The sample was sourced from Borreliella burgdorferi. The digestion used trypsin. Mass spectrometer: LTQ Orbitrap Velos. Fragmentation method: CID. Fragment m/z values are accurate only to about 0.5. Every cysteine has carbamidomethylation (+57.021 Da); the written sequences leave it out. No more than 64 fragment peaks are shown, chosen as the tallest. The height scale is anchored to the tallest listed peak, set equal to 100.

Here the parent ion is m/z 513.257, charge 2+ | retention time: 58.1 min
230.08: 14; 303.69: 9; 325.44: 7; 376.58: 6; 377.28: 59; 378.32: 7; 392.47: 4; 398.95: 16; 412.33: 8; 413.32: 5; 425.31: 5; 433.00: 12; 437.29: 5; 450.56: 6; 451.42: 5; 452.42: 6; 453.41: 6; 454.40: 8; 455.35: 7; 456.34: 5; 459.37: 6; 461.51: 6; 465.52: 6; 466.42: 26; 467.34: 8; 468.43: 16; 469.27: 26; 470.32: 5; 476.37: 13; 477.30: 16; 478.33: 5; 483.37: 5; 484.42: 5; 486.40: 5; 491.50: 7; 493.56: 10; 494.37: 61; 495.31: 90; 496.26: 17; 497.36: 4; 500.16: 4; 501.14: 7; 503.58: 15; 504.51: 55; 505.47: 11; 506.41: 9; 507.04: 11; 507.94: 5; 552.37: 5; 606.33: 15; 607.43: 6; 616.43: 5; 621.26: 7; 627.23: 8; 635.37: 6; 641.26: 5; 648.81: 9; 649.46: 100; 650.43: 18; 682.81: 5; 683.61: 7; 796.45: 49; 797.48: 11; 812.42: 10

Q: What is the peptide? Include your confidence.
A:
#1 NDFPYTIR, probability 90%

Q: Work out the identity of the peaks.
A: 230.08: b2, 377.28: b3, 378.32: b3 M+1, 398.95: y6^2, 504.51: p-18^2, 552.37: y4, 649.46: y5, 650.43: y5 M+1, 796.45: y6, 797.48: y6 M+1

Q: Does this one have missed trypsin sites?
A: Zero missed sites.